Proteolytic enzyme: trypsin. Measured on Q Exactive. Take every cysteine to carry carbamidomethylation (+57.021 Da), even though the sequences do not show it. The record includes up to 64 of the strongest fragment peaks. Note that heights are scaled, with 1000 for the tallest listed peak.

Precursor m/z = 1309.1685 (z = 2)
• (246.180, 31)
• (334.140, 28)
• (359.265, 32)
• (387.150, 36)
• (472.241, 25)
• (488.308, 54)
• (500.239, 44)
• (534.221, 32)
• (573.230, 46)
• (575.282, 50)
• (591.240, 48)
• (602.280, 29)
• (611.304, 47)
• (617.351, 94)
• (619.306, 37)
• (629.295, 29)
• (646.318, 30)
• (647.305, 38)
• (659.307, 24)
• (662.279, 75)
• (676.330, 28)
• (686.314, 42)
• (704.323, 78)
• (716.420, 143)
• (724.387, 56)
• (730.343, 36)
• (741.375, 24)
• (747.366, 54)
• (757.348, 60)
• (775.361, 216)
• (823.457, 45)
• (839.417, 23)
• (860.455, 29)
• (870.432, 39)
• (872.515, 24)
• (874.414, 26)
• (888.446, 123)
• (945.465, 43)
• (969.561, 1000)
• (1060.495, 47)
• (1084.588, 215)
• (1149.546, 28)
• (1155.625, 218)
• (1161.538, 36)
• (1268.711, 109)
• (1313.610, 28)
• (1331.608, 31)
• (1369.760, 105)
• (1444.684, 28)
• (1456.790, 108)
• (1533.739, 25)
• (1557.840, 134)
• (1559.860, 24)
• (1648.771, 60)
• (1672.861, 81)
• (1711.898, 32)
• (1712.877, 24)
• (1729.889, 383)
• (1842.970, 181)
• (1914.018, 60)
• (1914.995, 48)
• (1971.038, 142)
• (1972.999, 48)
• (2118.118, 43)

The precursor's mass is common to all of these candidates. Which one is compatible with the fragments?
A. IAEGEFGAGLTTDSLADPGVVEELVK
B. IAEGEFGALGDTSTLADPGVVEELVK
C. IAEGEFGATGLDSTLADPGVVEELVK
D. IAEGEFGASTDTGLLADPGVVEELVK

Candidate B.

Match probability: 0.99
Peak annotations:
246.18	y2
359.27	y3
488.31	y4
617.35	y5
716.42	y6
872.52	y8
969.56	y9
1084.59	y10
1155.63	y11
1268.71	y12
1369.76	y13
1456.79	y14
1557.84	y15
1672.86	y16
1729.89	y17
1842.97	y18
1914.02	y19
1971.04	y20
2118.12	y21
500.24	b5
647.31	b6
704.32	b7
775.36	b8
888.45	b9
945.47	b10
1060.50	b11
1161.54	b12
1533.74	b16
1648.77	b17
629.30	b6-H2O
686.31	b7-H2O
757.35	b8-H2O
870.43	b9-H2O
1331.61	b14-H2O
1444.68	b15-H2O
472.24	a5
619.31	a6
676.33	a7
747.37	a8
860.46	a9
334.14	int GEF
387.15	int AEGE
611.30	int PGVVEE